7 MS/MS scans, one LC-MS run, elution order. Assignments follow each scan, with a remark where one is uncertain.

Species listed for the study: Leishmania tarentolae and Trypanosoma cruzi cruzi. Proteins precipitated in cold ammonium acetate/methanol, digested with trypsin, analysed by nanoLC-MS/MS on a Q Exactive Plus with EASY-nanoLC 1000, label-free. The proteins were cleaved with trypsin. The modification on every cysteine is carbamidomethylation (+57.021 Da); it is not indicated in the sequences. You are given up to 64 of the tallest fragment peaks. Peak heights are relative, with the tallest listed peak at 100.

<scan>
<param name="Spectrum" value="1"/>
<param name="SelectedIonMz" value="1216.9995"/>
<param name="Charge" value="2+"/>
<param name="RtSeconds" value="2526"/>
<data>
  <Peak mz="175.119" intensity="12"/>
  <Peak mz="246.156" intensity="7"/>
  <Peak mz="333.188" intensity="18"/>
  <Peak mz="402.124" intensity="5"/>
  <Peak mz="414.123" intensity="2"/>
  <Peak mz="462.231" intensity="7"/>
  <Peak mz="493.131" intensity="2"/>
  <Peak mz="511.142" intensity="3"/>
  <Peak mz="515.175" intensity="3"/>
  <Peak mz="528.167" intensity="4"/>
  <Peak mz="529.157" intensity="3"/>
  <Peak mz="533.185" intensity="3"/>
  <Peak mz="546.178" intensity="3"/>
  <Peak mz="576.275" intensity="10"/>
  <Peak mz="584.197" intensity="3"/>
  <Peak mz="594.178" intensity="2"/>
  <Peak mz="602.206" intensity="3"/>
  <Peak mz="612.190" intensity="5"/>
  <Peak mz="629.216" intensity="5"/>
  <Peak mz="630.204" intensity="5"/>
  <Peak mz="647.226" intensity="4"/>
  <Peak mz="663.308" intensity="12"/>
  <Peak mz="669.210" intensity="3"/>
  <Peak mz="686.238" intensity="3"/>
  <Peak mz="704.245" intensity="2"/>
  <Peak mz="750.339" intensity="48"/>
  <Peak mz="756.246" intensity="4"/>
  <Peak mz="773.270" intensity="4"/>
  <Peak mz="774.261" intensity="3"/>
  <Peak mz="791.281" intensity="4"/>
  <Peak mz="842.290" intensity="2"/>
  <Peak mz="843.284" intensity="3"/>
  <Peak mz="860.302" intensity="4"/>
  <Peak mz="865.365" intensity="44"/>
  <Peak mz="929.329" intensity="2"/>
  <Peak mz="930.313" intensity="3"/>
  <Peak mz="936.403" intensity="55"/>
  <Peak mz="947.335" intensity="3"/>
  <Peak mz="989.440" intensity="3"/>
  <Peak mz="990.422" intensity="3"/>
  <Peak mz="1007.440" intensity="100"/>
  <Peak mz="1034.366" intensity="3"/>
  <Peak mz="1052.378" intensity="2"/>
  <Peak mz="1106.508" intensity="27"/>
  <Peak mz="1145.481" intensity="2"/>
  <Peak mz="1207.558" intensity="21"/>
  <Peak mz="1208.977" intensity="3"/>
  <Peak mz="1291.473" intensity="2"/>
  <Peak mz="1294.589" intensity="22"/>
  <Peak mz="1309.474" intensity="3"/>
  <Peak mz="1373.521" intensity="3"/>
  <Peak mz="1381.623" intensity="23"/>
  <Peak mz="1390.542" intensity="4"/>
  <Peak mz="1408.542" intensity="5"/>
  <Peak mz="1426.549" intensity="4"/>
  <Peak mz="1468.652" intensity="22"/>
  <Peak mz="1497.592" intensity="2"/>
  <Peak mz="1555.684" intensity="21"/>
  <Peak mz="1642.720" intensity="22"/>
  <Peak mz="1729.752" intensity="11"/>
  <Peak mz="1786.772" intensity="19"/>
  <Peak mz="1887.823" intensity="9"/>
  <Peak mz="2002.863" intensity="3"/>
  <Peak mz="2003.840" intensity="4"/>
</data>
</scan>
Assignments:
y1	175.119
y2	246.156
y3	333.188
internal-NN[+0.9840]GD	402.124
b5-NH3	414.123
y4	462.231
b6-H2O	528.167
b6-NH3	529.157
b6	546.178
y5	576.275
b7-H2O	629.216
b7-NH3	630.204
b7	647.226
y6	663.308
b8-H2O	686.238
b8	704.245
y7	750.339
b9-H2O	773.270
b9-NH3	774.261
b9	791.281
b10-H2O	860.302
y8	865.365
y9	936.403
b11-H2O	947.335
y10-NH3	990.422
y10	1007.440
b12-H2O	1034.366
b12	1052.378
y11	1106.508
y12	1207.558
y13	1294.589
b15-H2O	1309.474
y14	1381.623
b16-H2O	1408.542
b16	1426.549
y15	1468.652
b17	1497.592
y16	1555.684
y17	1642.720
y18	1729.752
y19	1786.772
y20	1887.823
y21	2002.863
Likeliest peptide: GSNN[+0.9840]GDTGSSSSSSTVAADSSNESAR
Match confidence: tentative
Lower-ranked matches: GSN[+0.9840]NGDTGSSSSSSTVAADSSNESAR, speculative

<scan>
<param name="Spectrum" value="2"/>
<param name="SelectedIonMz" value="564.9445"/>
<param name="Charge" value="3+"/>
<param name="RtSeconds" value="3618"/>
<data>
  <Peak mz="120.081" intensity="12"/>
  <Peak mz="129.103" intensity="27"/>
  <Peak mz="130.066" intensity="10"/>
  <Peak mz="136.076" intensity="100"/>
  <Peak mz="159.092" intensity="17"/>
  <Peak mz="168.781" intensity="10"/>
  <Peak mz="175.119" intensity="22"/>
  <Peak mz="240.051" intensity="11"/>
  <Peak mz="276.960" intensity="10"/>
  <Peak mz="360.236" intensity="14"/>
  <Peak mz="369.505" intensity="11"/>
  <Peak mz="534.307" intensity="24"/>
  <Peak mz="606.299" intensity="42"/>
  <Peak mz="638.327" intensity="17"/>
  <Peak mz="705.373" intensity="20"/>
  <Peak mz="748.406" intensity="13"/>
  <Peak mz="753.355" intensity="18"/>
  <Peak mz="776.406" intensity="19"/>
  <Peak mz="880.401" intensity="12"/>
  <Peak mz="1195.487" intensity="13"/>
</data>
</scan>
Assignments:
Imm-Y	136.076
y1	175.119
y3	360.236
b5	606.299
y5	638.327
b6	705.373
y6	753.355
b7	776.406
Likeliest peptide: RNTYAVAYDYDGKR isolated at M+1
Match confidence: firm
Modifications: none
Calculated mass: 1690.8063 Da
Bond coverage: 7 of 13

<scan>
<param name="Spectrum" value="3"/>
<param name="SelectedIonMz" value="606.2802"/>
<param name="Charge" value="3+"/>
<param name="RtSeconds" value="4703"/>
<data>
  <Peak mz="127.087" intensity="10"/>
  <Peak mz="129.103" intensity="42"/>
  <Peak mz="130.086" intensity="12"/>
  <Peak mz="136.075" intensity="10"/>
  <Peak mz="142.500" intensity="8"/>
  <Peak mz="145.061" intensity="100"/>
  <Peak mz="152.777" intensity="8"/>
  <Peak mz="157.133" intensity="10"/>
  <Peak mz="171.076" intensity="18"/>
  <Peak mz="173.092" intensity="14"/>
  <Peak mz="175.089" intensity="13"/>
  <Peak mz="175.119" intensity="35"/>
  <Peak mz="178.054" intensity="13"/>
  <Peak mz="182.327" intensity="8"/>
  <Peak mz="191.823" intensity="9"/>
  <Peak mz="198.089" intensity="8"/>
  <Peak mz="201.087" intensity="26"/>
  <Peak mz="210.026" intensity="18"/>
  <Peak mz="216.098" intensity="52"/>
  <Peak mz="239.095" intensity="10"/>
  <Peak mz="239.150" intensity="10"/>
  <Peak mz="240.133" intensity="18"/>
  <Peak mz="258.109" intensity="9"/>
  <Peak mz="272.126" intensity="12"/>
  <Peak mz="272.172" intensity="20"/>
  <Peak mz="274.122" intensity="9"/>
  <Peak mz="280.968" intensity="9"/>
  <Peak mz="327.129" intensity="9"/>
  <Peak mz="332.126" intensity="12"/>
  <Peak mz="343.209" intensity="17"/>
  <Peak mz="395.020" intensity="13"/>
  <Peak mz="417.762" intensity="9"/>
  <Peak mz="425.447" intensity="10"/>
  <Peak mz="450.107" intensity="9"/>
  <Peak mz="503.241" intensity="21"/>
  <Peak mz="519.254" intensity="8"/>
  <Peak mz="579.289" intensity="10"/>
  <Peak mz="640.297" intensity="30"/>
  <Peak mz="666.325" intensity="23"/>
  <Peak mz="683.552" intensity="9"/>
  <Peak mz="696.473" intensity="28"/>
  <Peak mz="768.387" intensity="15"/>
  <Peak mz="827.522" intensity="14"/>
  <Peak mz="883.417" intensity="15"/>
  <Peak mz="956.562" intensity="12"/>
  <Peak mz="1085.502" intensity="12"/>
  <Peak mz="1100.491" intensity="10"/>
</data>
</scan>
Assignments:
b2	145.061
internal-AE-CO	173.092
y1	175.119
b3-H2O	198.089
internal-AE	201.087
b3	216.098
internal-GAE	258.109
internal-AEA	272.126
y2	272.172
b4-H2O	327.129
y3	343.209
y4	503.241
y5	640.297
y6	768.387
y7	883.417
Likeliest peptide: SGAEAM[+15.9949]ALWDKHCAPR isolated at M+1
Match confidence: good
Lower-ranked matches: SGAEAMALW[+15.9949]DKHCAPR isolated at M+1, speculative
Modifications: oxidation on M6
Calculated mass: 1814.8192 Da
Bond coverage: 9 of 15

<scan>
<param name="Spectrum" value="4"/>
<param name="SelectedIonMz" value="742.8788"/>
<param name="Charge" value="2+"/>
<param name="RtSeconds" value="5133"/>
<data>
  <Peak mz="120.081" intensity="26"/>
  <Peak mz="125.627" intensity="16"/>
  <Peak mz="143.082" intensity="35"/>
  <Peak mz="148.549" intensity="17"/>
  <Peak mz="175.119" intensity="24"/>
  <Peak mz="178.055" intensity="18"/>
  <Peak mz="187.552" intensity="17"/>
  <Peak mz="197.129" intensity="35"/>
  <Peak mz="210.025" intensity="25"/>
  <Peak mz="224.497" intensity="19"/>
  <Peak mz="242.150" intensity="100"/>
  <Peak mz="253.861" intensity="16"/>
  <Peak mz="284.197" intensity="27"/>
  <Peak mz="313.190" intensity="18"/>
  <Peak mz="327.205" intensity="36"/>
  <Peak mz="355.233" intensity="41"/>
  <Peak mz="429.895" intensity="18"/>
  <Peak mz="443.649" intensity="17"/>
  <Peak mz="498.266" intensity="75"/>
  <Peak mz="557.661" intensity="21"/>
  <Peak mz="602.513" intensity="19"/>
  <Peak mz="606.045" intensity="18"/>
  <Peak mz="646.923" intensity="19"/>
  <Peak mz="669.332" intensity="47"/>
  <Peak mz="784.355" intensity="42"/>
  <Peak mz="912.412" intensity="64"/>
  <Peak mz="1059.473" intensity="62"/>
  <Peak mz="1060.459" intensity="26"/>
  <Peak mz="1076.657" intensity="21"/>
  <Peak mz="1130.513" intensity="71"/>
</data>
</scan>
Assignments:
Imm-F	120.081
b2	143.082
y1	175.119
b3	242.150
internal-AVL	284.197
b4	355.233
y4	498.266
y6	669.332
y7	784.355
y8	912.412
y9	1059.473
y10	1130.513
Likeliest peptide: AAVLAFQN[+0.9840]GNPPER
Match confidence: firm
Modifications: deamidation on N8
Calculated mass: 1483.7419 Da
Bond coverage: 9 of 13

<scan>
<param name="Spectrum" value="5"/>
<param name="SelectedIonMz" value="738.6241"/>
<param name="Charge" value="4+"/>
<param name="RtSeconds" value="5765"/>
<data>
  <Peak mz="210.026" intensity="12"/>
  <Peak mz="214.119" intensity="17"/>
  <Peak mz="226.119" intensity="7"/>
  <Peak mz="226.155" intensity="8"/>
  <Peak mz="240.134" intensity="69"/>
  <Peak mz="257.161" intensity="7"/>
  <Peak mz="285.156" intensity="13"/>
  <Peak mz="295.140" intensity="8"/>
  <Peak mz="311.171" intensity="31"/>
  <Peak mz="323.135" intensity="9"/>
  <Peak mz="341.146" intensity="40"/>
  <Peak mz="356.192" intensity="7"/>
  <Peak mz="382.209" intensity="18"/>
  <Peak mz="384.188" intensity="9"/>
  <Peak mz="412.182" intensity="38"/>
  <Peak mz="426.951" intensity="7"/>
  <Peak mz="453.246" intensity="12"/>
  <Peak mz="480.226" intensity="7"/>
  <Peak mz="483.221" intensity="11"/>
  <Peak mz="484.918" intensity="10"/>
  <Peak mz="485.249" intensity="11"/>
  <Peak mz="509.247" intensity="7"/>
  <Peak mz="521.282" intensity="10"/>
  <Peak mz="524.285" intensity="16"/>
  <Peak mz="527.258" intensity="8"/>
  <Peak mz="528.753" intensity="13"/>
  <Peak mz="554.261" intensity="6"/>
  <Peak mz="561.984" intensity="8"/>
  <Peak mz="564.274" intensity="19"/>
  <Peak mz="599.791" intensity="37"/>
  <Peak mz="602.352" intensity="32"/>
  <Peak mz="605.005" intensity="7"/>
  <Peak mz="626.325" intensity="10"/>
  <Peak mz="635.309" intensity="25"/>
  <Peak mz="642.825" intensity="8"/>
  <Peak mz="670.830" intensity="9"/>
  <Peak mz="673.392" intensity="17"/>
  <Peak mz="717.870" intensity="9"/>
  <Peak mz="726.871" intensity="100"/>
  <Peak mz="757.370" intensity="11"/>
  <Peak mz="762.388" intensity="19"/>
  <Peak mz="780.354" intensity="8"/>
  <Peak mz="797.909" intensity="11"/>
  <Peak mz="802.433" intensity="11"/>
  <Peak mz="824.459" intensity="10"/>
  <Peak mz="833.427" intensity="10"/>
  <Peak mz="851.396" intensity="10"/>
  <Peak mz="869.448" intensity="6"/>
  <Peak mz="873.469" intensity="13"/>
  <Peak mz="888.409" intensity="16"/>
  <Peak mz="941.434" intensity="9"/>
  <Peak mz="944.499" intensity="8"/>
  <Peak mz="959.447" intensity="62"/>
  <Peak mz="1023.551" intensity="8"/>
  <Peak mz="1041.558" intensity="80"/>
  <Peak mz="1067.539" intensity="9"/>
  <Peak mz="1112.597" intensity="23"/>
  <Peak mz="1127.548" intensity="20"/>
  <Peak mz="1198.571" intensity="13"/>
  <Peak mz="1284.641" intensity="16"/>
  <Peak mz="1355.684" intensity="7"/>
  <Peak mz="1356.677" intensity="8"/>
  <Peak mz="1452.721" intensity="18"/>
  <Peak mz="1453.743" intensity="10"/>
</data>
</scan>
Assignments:
internal-AAA	214.119
internal-PAG	226.119
internal-PK	226.155
internal-AAP	240.134
a4	257.161
b4	285.156
internal-AAAP	311.171
internal-PAGD	341.146
internal-PAGDA	412.182
y15+++	484.918
y15+++ isotope	485.249
b8-H2O	509.247
y10++	521.282
b8	527.258
y5	602.352
b9	626.325
y13++	642.825
y6	673.392
y15-H2O++	717.870
y15++	726.871
b10	757.370
y16++	762.388
y17++	797.909
y7	802.433
y18++	833.427
y8	873.469
b11	888.409
b12-H2O	941.434
y9	944.499
b12	959.447
y10-H2O	1023.551
y10	1041.558
y11	1112.597
y13	1284.641
y14	1355.684
y14 isotope	1356.677
y15	1452.721
Likeliest peptide: GLGGGGGAVMMAP[+15.9949]AAAAAAPAGDAPAAEAPKTEK isolated at M+1
Match confidence: fair
Lower-ranked matches: GLGGGGGAVMM[+15.9949]APAAAAAAPAGDAPAAEAPKTEK isolated at M+1, speculative

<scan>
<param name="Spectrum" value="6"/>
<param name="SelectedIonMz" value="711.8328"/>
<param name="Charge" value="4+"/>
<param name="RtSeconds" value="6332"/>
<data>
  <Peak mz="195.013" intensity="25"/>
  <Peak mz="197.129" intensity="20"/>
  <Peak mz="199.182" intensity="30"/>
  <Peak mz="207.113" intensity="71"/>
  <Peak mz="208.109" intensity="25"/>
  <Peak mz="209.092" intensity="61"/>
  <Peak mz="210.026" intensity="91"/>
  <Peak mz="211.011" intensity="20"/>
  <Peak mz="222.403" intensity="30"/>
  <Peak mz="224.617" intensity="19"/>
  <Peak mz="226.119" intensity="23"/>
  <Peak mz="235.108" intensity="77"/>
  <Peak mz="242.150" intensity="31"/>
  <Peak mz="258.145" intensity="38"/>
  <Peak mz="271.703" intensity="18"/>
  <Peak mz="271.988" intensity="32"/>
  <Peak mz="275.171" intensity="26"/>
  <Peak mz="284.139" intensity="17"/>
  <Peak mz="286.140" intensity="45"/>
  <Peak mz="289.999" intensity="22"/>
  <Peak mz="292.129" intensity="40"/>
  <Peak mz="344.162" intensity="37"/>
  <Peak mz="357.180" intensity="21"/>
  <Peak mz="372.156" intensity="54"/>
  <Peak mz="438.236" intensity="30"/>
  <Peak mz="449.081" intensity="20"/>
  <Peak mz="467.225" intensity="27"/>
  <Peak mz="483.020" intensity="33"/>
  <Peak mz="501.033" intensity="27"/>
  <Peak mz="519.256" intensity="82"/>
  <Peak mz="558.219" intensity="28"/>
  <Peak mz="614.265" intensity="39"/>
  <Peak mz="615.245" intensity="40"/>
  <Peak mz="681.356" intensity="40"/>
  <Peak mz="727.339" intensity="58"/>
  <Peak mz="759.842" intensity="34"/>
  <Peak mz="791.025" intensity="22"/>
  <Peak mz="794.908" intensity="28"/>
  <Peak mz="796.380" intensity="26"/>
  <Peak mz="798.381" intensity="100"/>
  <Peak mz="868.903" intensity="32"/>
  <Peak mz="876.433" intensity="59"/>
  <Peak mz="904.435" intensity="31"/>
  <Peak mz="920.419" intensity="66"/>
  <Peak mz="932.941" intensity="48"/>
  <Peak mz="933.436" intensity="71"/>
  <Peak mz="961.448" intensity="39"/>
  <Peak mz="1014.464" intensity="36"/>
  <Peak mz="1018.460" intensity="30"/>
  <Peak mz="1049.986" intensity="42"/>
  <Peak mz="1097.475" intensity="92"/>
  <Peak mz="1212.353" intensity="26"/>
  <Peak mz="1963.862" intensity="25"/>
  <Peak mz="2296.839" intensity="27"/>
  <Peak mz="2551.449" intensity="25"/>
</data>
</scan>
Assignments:
internal-YA-CO	207.113
b2-H2O	208.109
b2-NH3	209.092
b2	226.119
internal-YA	235.108
internal-GIA	242.150
y2-NH3	258.145
y2	275.171
internal-N[+0.9840]GI	286.140
internal-YQ	292.129
internal-AN[+0.9840]GI	357.180
b3-NH3	372.156
y3	438.236
y8++	467.225
b5-NH3	558.219
b6-H2O	614.265
b6-NH3	615.245
y6	681.356
b7-H2O	727.339
y13++	759.842
y7	796.380
b8-H2O	798.381
y15++	868.903
y16++	904.435
y17++	932.941
y8	933.436
b9-H2O	961.448
y18++	1014.464
b10-H2O	1018.460
y19++	1049.986
Likeliest peptide: QPYAN[+0.9840]GIAYGAAFADRNEHDATAYQK isolated at M+1
Match confidence: good
Modifications: deamidation on N5
Calculated mass: 2842.2947 Da
Bond coverage: 12 of 25

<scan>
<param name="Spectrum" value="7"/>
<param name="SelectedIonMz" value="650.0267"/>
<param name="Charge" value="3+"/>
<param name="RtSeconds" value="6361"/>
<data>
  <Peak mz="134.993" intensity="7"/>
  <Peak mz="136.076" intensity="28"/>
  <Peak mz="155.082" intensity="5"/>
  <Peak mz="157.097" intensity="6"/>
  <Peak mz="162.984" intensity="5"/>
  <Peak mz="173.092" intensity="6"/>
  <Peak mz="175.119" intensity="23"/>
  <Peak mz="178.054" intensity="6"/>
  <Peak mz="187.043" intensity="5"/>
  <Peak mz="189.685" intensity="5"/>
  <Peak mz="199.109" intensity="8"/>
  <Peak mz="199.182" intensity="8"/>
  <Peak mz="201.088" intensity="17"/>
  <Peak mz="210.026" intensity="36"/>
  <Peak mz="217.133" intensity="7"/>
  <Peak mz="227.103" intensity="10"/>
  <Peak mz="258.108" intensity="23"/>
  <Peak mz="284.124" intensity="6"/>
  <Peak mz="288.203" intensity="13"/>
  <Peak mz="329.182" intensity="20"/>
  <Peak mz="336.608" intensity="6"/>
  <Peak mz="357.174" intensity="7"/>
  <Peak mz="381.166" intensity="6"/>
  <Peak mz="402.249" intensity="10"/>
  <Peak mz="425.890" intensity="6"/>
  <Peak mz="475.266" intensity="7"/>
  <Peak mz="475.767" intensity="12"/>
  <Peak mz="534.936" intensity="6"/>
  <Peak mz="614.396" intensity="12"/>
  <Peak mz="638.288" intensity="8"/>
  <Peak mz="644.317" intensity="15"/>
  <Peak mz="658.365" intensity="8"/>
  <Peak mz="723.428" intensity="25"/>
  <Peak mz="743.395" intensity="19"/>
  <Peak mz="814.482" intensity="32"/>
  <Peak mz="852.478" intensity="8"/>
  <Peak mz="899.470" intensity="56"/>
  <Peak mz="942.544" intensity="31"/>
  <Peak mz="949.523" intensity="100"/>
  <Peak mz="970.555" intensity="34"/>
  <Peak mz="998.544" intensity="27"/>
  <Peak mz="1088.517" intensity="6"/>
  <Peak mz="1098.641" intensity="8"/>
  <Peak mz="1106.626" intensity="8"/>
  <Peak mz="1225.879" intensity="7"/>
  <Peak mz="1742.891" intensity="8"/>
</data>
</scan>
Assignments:
internal-PG	155.082
internal-VG	157.097
y1	175.119
internal-PE-CO	199.109
internal-PE	227.103
internal-PGE	284.124
y2	288.203
y8++	475.266
y8++ isotope	475.767
b6	644.317
y6	723.428
y7	852.478
b9	899.470
y8	949.523
a10	970.555
b10	998.544
Likeliest peptide: GRPGEFVVGVPEGLQHLR isolated at M+1
Match confidence: good
Modifications: none
Calculated mass: 1946.0486 Da
Bond coverage: 7 of 17